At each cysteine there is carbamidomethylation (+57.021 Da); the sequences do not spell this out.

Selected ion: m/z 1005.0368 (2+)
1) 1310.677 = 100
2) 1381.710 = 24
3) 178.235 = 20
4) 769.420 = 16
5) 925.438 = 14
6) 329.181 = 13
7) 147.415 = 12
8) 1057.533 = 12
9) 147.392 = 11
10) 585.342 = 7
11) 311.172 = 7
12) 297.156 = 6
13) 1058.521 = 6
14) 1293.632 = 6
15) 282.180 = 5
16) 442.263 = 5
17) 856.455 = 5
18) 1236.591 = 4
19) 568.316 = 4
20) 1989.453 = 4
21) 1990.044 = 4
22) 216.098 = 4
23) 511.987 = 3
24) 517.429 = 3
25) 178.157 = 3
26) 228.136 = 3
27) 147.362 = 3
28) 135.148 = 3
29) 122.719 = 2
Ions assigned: [(585.342, "y5"), (769.420, "y7"), (856.455, "y8"), (1057.533, "y10"), (1310.677, "y13"), (1381.710, "y14"), (329.181, "b3"), (442.263, "b4"), (568.316, "y5-NH3"), (1293.632, "y13-NH3"), (311.172, "b3-H2O"), (216.098, "internal-TN"), (228.136, "internal-NL")]
Putative IDs:
- ITNLSVAPGVSNSPSPNLNK: 0.90
Chemical formula: C86H145N25O30; Share of listed intensity explained: 66%; Cleavages seen: 8 of 19; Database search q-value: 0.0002

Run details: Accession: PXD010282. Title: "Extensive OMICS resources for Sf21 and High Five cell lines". Species in the dataset: Spodoptera frugiperda and Trichoplusia ni. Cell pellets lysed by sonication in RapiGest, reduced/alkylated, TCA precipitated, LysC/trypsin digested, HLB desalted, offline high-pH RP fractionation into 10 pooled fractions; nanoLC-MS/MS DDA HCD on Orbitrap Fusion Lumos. Digestion was done with trypsin. Where isotope peaks gave a fragment's charge, it was converted to its singly charged m/z.